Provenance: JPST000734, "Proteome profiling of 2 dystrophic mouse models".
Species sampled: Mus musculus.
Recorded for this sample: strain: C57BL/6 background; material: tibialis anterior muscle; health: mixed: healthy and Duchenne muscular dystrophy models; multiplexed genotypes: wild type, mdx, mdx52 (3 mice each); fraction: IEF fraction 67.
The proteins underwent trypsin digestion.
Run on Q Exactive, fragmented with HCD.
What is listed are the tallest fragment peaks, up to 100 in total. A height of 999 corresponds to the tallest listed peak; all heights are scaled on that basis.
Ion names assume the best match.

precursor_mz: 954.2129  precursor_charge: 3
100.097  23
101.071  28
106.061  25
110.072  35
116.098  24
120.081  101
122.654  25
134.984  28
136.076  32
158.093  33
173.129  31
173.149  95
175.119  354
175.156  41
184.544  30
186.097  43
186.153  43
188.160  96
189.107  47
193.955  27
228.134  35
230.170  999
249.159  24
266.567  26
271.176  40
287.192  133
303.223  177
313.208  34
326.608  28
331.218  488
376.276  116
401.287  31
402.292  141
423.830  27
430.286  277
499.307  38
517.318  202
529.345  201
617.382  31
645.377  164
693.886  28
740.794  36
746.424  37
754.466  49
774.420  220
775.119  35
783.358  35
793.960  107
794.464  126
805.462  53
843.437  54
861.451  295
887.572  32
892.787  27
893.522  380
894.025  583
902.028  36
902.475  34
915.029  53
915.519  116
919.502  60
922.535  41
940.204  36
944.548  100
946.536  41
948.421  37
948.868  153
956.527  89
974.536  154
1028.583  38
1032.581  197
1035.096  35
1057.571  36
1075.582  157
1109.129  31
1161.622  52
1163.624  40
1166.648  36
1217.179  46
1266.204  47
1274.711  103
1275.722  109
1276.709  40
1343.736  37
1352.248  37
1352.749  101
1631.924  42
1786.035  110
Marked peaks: 175.119 -> y1 +R, 401.287 -> y3 +LL, 529.345 -> y4 +Q, 805.462 -> y6 +FE, 919.502 -> y7 +N, 1032.581 -> y8 +I, 1161.622 -> y9 +E, 1274.711 -> y10 +L, 1786.035 -> y13 +PGK[TMT6plex], 893.522 -> y13²⁺, 331.218 -> b1 +[TMT6plex]-T, 430.286 -> b2 +V, 517.318 -> b3 +S, 645.377 -> b4 +Q, 774.420 -> b5 +E, 861.451 -> b6 +S, 974.536 -> b7 +L, 1075.582 -> b8 +T, 793.960 -> b11²⁺ +PGK[TMT6plex], 915.029 -> b13²⁺ +LE, 1028.583 -> b15²⁺ +IN, 1166.648 -> b17²⁺ +FE, 158.093 -> y1-NH3, 271.176 -> y2-NH3, 902.475 -> y7-NH3, 1035.096 -> y16-H2O²⁺, 499.307 -> b3-H2O, 843.437 -> b6-H2O, 956.527 -> b7-H2O, 1057.571 -> b8-H2O, 303.223 -> a1, 402.292 -> a2, 617.382 -> a4, 746.424 -> a5, 946.536 -> a7, 228.134 -> internal IN, 754.466 -> internal PGK[TMT6plex]LE, 101.071 -> immonium Q, 120.081 -> immonium F, 230.170 -> whole tag, 794.464 -> b11²⁺ iso1, 894.025 -> y13²⁺ iso1, 1275.722 -> y10 iso1
Putative peptide: [TMT6plex]-TVSQESLTPGK[TMT6plex]LEINFEQLLR
Probability correct: 99%
Modified residues: a TMT 6/10/11-plex tag on the N-terminus and a TMT 6/10/11-plex tag on K11
Elemental formula: C122[13C]8H216N30[15N]2O39
Theoretical neutral mass: 2859.6112 Da
Mass error: +2.0 ppm
Bonds covered: 16 of 20
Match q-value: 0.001
Protein's organism: Mus musculus
Measured neutral mass: 2859.617 Da